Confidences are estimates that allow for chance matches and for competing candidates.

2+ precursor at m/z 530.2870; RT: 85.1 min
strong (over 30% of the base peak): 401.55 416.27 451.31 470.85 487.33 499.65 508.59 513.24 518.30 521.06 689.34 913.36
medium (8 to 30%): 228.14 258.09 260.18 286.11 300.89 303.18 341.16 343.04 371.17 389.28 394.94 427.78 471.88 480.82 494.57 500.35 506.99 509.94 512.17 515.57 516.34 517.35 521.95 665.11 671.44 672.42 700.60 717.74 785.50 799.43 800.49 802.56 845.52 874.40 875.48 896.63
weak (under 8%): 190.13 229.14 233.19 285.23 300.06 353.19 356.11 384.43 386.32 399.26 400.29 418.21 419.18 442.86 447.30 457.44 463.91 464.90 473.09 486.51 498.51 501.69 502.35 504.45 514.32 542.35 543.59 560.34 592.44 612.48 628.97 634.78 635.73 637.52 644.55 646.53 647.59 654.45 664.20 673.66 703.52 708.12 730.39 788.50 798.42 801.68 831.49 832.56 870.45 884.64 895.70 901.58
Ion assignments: y5 689.34 | precursor-H2O++ 521.06 | b7 913.36 | y6 802.56 | b3 371.17 | b2 258.09 | y2 260.18 | b4 500.35 | b5 or y5-H2O 671.44 | y3 389.28 | y4-H2O 542.35 | b3-H2O 353.19 | y4 560.34
Best candidate: EQLEK(+43.01)ELK
Match confidence: fairly high, 85%
PTMs: carbamylation on K5
Molecular formula: C45H78N12O17
Theoretical neutral mass: 1058.5608 Da
Precursor error: -1.3 ppm
Organism: Bacillus subtilis
Observed mass: 1058.559 Da
Order taken from the database: E1-Q2

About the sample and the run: Source organism: Bacillus subtilis subsp. subtilis str. 168. It compares small protein enrichment on small-pore solid phase material, alternative proteases to trypsin (Lys-C, Arg-C, chymotrypsin) and a proteogenomic search database, and applies the protocol to cells grown under 14 conditions. Recorded for this sample: strain: 168 trp+; material: cells; extract: Lys-C digest; method: LTQ Orbitrap Elite, CID. The proteins had been digested by trypsin. How were the ions fragmented? By CID. Fragment masses are of low resolution, good to about 0.5 m/z.